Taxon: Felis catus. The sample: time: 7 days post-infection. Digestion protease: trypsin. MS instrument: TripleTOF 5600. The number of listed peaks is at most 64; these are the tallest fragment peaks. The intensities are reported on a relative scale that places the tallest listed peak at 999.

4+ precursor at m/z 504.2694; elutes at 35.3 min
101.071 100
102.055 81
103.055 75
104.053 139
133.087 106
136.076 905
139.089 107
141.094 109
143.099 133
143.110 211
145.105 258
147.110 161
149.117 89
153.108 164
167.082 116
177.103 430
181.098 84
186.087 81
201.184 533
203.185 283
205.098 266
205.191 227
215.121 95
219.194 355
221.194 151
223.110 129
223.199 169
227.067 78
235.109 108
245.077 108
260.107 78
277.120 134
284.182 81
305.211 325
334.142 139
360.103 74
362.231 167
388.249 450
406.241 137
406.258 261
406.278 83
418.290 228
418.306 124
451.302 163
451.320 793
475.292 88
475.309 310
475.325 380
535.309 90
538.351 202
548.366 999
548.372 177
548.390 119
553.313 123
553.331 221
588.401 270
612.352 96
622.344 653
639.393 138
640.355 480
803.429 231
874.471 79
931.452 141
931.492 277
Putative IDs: {"[iTRAQ8plex]-TFSYAGFEMQPK[iTRAQ8plex]": 0.99}
Modified residues: an iTRAQ 8-plex tag on the N-terminus and an iTRAQ 8-plex tag on K12; Theoretical neutral mass: 2013.0491 Da; Precursor mass error: -0.3 ppm; Share of listed intensity explained: 33%; Bond coverage: 8 of 11; Protein: T-complex protein 1 subunit eta (CCT7, A0ABI7X8I1); Location: 219-230; Protein's organism: Felis catus; Measured neutral mass: 2013.048 Da
Labelled peaks: {"136.08": "immonium Y", "451.32": "y1+", "622.34": "b3-H2O+", "640.36": "b3+", "931.49": "b6+", "406.26": "b1+", "803.43": "b4+", "553.33": "b2+", "548.37": "y2+", "334.14": "int(GFE)", "104.05": "immonium M", "101.07": "immonium Q", "535.31": "b2-H2O+", "102.06": "immonium E", "874.47": "b5+"}